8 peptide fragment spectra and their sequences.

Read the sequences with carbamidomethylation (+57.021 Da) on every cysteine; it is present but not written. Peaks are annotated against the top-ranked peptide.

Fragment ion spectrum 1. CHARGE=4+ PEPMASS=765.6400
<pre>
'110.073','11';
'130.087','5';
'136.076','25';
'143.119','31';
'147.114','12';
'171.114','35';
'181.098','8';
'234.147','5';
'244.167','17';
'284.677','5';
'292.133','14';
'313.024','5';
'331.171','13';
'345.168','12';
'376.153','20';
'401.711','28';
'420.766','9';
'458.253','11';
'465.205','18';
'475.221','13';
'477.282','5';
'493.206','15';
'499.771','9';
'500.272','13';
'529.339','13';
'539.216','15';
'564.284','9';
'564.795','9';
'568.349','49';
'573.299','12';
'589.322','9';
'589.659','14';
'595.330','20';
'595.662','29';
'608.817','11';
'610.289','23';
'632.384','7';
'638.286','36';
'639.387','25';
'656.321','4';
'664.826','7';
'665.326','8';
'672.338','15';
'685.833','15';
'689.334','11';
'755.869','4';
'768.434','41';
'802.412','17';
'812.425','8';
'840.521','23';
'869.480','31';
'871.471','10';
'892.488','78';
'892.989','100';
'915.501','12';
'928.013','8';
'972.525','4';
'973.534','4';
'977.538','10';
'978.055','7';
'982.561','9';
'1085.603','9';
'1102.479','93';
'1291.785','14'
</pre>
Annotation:
- 110.073: H immonium
- 130.087: y1-NH3
- 136.076: Y immonium
- 147.114: y1
- 244.167: y2
- 284.677: y5²⁺
- 568.349: y5
- 639.387: y6
- 768.434: y7
- 869.480: y8
- 982.561: y9
Top hit: [Carbamyl]-HTFYNELRVAPEEHPTLLTEAPLNPK
Confidence: high, 90%
Mass error: -6.6 ppm

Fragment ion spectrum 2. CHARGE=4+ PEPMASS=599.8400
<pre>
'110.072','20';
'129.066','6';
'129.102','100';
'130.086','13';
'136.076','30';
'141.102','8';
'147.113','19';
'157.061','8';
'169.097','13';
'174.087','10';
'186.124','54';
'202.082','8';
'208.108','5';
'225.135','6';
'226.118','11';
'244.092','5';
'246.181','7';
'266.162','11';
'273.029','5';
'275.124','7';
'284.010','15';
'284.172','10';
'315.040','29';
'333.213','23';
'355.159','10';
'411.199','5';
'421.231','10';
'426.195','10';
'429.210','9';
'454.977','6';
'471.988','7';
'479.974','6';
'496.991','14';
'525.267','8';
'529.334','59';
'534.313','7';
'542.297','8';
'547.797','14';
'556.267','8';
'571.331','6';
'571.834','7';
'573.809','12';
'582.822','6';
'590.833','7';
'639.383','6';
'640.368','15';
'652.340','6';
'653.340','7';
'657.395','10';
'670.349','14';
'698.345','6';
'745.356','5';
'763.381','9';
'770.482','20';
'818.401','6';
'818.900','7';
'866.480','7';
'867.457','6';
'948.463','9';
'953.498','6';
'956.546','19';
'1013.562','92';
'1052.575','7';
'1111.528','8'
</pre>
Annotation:
- 129.102: y1-H2O
- 130.086: y1-NH3
- 147.113: y1
- 202.082: internal-GSG
- 244.092: internal-GGE
- 246.181: y2
- 333.213: y3
- 529.334: y5
- 571.331: y11²⁺
- 571.834: y11²⁺+i
- 590.833: b13-H2O²⁺
- 639.383: y6-H2O
- 640.368: y6-NH3
- 657.395: y6
- 770.482: y7
- 956.546: y9
- 1013.562: y10
- 1052.575: b12-H2O
Top hit: LQATVVAVGSGSKGKGGEIQPVSVK
Confidence: high, 90%
Mass error: -5.2 ppm

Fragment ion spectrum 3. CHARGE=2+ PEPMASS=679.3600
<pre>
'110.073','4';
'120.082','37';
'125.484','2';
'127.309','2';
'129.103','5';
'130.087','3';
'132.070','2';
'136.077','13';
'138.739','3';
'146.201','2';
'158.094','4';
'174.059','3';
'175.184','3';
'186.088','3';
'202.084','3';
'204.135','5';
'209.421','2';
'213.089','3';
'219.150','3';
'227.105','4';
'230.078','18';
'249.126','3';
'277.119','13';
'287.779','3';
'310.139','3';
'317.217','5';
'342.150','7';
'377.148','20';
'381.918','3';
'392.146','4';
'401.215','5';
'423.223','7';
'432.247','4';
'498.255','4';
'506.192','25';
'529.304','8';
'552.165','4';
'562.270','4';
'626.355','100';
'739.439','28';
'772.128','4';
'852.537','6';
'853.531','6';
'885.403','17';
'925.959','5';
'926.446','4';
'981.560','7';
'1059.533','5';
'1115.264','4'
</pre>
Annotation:
- 120.082: F immonium
- 129.103: y1-H2O
- 130.087: y1-NH3
- 202.084: a2
- 204.135: y2
- 213.089: internal-PD
- 230.078: b2
- 249.126: internal-FE-CO
- 277.119: internal-FE
- 310.139: internal-PPD
- 317.217: y3
- 377.148: b3
- 392.146: internal-DFE
- 423.223: internal-LPPD
- 432.247: y4
- 506.192: b4
- 529.304: y5
- 626.355: y6
- 739.439: y7
- 981.560: y9
Top hit: NDFEILPPDIGK
Confidence: very high, 99%
Mass error: +9.5 ppm

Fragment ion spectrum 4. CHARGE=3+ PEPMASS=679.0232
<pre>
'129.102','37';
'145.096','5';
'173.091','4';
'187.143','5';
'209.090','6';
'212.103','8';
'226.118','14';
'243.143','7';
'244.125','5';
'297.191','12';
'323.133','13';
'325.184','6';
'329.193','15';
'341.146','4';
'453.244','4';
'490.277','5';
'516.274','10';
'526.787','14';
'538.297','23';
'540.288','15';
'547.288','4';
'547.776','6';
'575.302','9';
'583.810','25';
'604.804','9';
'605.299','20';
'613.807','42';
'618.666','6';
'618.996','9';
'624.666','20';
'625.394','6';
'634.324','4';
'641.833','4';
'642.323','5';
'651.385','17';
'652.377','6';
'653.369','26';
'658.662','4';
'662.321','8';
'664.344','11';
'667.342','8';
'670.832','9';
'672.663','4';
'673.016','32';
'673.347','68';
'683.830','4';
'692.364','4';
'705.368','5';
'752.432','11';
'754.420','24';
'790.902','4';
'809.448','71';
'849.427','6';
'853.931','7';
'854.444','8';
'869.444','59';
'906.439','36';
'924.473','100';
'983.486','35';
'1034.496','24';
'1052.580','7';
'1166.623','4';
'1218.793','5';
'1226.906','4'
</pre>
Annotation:
- 145.096: a2
- 173.091: b2
- 212.103: internal-PN
- 243.143: internal-NK
- 325.184: internal-PNI
- 329.193: b3
- 526.787: y9²⁺
- 538.297: y4
- 540.288: b5
- 547.288: b10-H2O²⁺
- 547.776: b10-NH3²⁺
- 575.302: y10-NH3²⁺
- 583.810: y10²⁺
- 604.804: b11-H2O²⁺
- 605.299: b11-NH3²⁺
- 613.807: b11²⁺
- 642.323: b12²⁺
- 651.385: y5
- 653.369: b6
- 673.016: p-H2O³⁺
- 673.347: p-NH3³⁺
- 683.830: b13-H2O²⁺
- 752.432: y6
- 754.420: b7
- 790.902: b15-H2O²⁺
- 809.448: y7
- 853.931: y15²⁺
- 869.444: b8
- 924.473: y8
- 983.486: b9
- 1052.580: y9
- 1166.623: y10
Top hit: TARPNITDNKDGTITVRY
Confidence: very high, 99%
Mass error: -0.8 ppm

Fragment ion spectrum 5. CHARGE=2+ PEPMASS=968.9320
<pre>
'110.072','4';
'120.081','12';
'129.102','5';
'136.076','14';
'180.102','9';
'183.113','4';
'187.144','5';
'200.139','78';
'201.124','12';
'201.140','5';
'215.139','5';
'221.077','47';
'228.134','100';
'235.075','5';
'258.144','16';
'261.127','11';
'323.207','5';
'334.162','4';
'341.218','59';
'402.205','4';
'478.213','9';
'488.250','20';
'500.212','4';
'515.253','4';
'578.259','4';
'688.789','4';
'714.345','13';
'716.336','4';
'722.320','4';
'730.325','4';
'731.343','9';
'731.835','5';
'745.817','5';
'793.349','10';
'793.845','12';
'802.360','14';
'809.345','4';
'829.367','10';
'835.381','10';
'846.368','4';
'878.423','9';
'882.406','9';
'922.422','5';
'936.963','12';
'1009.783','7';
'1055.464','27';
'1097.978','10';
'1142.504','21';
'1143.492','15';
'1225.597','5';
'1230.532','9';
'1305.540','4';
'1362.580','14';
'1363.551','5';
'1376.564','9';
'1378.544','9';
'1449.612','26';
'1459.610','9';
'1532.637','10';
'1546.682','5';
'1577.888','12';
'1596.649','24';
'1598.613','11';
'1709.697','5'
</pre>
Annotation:
- 110.072: H immonium
- 136.076: Y immonium
- 183.113: internal-IS-H2O
- 200.139: a2
- 201.124: internal-IS
- 221.077: y2
- 228.134: b2
- 235.075: internal-M[Oxidation]S
- 258.144: internal-SGI
- 261.127: internal-IM[Oxidation]
- 323.207: b3-H2O
- 334.162: y3
- 341.218: b3
- 478.213: y5
- 488.250: b4
- 578.259: internal-PEHDV
- 730.325: b13²⁺
- 793.349: b15-H2O²⁺
- 793.845: b15-NH3²⁺
- 802.360: b15²⁺
- 829.367: y8
- 846.368: y16-H2O²⁺
- 882.406: b8
- 1055.464: y10
- 1142.504: y11
- 1362.580: y13
- 1449.612: y14
- 1546.682: b14
- 1596.649: y15
Top hit: NLIM[Oxidation]SGYSPEHDVSGISD
Confidence: very high, 98%
Mass error: -1.3 ppm

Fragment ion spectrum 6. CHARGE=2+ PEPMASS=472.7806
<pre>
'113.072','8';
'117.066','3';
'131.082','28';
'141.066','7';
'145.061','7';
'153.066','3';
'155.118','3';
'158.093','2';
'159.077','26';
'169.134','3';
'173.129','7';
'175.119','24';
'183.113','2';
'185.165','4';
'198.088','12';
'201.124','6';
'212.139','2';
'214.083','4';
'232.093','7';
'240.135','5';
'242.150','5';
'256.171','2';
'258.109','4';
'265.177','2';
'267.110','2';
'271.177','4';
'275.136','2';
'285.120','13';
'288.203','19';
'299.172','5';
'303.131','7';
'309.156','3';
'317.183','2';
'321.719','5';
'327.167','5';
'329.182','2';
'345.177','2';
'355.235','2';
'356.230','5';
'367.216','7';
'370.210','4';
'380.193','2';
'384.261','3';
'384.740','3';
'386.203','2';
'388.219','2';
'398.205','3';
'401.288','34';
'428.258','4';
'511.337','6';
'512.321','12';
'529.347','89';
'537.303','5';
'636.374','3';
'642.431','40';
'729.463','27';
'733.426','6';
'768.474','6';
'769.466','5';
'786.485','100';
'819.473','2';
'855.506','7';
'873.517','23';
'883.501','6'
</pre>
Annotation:
- 117.066: internal-SG-CO
- 131.082: a2
- 141.066: b2-H2O
- 145.061: internal-SG
- 158.093: y1-NH3
- 159.077: b2
- 173.129: internal-SI-CO
- 175.119: y1
- 183.113: internal-SI-H2O
- 198.088: b3-H2O
- 201.124: internal-SI
- 214.083: internal-SGS-H2O
- 232.093: internal-SGS
- 242.150: internal-IQ
- 265.177: y4²⁺
- 271.177: y2-NH3
- 275.136: a4
- 285.120: b4-H2O
- 288.203: y2
- 303.131: b4
- 321.719: y5²⁺
- 329.182: internal-SIQ
- 345.177: internal-SGSI
- 355.235: internal-IQL
- 356.230: y6-H2O²⁺
- 384.261: y3-NH3
- 384.740: y7-H2O²⁺
- 386.203: internal-GSIQ
- 398.205: b5-H2O
- 401.288: y3
- 428.258: y8-H2O²⁺
- 511.337: y4-H2O
- 512.321: y4-NH3
- 529.347: y4
- 642.431: y5
- 729.463: y6
- 768.474: y7-H2O
- 786.485: y7
- 855.506: y8-H2O
- 873.517: y8
Top hit: ASGSIQLLR
Confidence: very high, 99%
Mass error: +1.7 ppm

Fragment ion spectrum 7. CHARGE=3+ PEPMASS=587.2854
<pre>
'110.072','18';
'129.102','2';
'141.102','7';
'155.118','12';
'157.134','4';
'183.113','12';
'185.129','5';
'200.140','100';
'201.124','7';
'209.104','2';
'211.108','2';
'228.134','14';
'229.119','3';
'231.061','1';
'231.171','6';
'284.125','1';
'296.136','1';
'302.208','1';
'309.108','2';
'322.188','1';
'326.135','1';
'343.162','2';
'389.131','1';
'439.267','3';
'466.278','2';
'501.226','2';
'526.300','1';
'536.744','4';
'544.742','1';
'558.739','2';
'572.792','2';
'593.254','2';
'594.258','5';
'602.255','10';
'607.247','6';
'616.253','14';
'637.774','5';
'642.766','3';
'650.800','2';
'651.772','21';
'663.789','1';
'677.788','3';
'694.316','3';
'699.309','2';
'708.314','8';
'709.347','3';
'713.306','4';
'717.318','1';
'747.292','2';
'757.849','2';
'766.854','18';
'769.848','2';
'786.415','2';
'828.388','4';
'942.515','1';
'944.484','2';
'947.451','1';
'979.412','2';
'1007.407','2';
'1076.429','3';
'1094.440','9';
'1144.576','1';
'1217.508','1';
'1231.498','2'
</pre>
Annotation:
- 110.072: H immonium
- 157.134: internal-AL-CO
- 185.129: internal-AL
- 200.140: a2
- 201.124: internal-ID-CO
- 209.104: internal-HA
- 211.108: b2-NH3
- 228.134: b2
- 229.119: internal-ID
- 231.061: internal-DD
- 231.171: y2
- 296.136: internal-SHA
- 302.208: y3
- 322.188: internal-HAL
- 326.135: b3-NH3
- 343.162: b3
- 389.131: internal-DDGT
- 439.267: y4
- 526.300: y5
- 572.792: y10²⁺
- 616.253: b6
- 757.849: y14-H2O²⁺
- 766.854: y14²⁺
- 786.415: y7
- 942.515: y8
- 1144.576: y10
- 1217.508: b11-NH3
Top hit: NIDDGTSDRPYSHALV
Confidence: very high, 99%
Mass error: +9.7 ppm

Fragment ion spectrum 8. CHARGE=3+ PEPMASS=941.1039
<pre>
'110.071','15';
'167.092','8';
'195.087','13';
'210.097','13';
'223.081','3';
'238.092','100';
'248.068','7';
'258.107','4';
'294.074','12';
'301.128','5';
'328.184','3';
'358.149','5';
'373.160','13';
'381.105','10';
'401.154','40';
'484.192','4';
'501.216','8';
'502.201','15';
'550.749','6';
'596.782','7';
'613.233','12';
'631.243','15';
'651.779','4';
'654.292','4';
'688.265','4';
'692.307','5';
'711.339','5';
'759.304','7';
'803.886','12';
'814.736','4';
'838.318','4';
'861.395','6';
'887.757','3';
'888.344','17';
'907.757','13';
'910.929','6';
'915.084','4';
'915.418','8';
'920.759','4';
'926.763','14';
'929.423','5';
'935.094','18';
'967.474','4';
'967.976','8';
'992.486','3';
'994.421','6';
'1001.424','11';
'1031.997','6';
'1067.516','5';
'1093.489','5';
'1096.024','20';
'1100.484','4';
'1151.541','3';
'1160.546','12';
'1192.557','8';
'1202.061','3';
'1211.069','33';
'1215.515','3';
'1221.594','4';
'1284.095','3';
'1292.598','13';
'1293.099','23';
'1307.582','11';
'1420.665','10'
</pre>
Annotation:
- 110.071: H immonium
- 210.097: a2
- 238.092: b2
- 248.068: internal-SC
- 258.107: internal-EGA
- 294.074: y2
- 301.128: internal-HY
- 328.184: internal-LVD
- 373.160: a3
- 381.105: y3
- 401.154: b3
- 484.192: b4-H2O
- 501.216: b9²⁺
- 502.201: b4
- 550.749: b10²⁺
- 596.782: y10²⁺
- 613.233: b5-H2O
- 631.243: b5
- 651.779: b12²⁺
- 654.292: y11²⁺
- 688.265: b6
- 692.307: b13-H2O²⁺
- 759.304: b7
- 803.886: y14²⁺
- 838.318: y7
- 861.395: y15²⁺
- 888.344: b8
- 907.757: y24³⁺
- 910.929: y16²⁺
- 935.094: p-H2O³⁺
- 967.474: y17²⁺
- 967.976: y17²⁺+i
- 992.486: b18²⁺
- 994.421: y8
- 1001.424: b9
- 1031.997: y18²⁺
- 1067.516: y19²⁺
- 1093.489: y9
- 1096.024: y20²⁺
- 1100.484: b10
- 1151.541: y21-H2O²⁺
- 1160.546: y21²⁺
- 1192.557: y10
- 1202.061: y22-H2O²⁺
- 1211.069: y22²⁺
- 1215.515: b11
- 1284.095: y23-NH3²⁺
- 1292.598: y23²⁺
- 1293.099: y23²⁺+i
- 1307.582: y11
- 1420.665: y12
Top hit: [Carbamyl]-GHYTEGAELVDSVLDVVRKEAESCD
Confidence: very high, 99%
Mass error: +0.9 ppm

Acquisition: The biological source of the sample is Homo sapiens. MS2 fragmentation method: HCD.